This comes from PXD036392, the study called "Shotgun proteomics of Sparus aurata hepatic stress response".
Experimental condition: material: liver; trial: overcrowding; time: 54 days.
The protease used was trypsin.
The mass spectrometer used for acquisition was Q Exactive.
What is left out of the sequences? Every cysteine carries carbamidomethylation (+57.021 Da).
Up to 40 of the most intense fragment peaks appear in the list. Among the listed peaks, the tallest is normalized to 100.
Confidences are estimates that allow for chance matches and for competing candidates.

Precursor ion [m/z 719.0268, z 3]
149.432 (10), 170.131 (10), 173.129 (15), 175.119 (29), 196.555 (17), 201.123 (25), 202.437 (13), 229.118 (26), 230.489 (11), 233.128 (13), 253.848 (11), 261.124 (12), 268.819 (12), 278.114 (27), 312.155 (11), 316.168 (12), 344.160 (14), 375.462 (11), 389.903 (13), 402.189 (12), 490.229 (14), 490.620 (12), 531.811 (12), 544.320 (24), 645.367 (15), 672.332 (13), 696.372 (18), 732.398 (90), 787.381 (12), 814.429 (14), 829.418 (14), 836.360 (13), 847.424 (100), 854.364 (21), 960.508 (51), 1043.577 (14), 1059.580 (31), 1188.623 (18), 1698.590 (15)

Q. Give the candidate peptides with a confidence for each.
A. YNPYTQSIEVLDSTQQLR
Certainty: secure, 99%

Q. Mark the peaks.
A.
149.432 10 ?
170.131 10 ?
173.129 15 int. SI-CO
175.119 29 y1
196.555 17 ?
201.123 25 int. SI
202.437 13 ?
229.118 26 int. EV
230.489 11 ?
233.128 13 int. PY-CO
253.848 11 ?
261.124 12 int. PY
268.819 12 ?
278.114 27 b2
312.155 11 ?
316.168 12 ?
344.160 14 ?
375.462 11 ?
389.903 13 ?
402.189 12 ?
490.229 14 int. PYTQ
490.620 12 ?
531.811 12 ?
544.320 24 y4
645.367 15 y5
672.332 13 ?
696.372 18 ?
732.398 90 y6
787.381 12 ?
814.429 14 ?
829.418 14 y7-H2O
836.360 13 b7-H2O
847.424 100 y7
854.364 21 b7
960.508 51 y8
1043.577 14 ?
1059.580 31 y9
1188.623 18 y10
1698.590 15 ?

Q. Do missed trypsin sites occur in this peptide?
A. No missed sites.